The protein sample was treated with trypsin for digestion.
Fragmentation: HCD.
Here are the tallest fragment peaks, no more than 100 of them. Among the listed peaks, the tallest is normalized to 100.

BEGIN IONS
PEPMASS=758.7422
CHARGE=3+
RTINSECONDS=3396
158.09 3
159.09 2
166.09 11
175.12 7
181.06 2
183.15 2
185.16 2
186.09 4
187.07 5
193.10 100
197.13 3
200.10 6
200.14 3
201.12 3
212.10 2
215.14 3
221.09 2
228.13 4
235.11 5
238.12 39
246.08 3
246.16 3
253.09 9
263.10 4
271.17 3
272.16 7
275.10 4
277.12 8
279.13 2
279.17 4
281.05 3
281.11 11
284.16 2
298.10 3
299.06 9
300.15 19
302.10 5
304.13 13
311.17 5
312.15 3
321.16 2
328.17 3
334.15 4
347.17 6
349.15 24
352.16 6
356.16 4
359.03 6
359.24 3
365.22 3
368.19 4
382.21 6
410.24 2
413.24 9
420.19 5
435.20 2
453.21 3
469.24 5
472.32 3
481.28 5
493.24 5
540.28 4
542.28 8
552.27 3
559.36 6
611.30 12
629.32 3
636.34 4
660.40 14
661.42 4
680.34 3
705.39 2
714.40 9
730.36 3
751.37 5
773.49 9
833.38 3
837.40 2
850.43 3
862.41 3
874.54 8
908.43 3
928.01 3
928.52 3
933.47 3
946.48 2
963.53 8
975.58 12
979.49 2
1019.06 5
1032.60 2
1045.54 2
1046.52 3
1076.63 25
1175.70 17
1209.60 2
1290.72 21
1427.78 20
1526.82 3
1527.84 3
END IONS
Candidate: (+57.02)-YQAGGLTVHDVTTTLTSLLAR
How sure: 90%
Other candidates: -
Mods: carbamidomethylation on the N-terminus
Elemental formula: C99H164N28O33
Monoisotopic mass: 2273.2016 Da
Precursor error: +1.4 ppm
Share of listed intensity explained: 53%
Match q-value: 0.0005
Order taken from the database: G4-V8
Peak labels:
158.09	y1-NH3
175.12	y1
186.09	AGG internal
193.10	a1
197.13	LT-H2O internal
200.10	QA internal
201.12	TV internal
215.14	LT internal
221.09	b1
228.13	GGL internal
246.16	y2
253.09	HD internal
271.17	y5-H2O++
272.16	GLT internal
321.16	a2
349.15	b2
352.16	VHD internal
359.24	y3
420.19	b3
453.21	TVHD internal
472.32	y4
559.36	y5
660.40	y6
705.39	y13-H2O++
714.40	y13++
751.37	b14++
773.49	y7
874.54	y8
963.53	y19++
975.58	y9
1019.06	y20-NH3++
1076.63	y10
1175.70	y11
1290.72	y12
1427.78	y13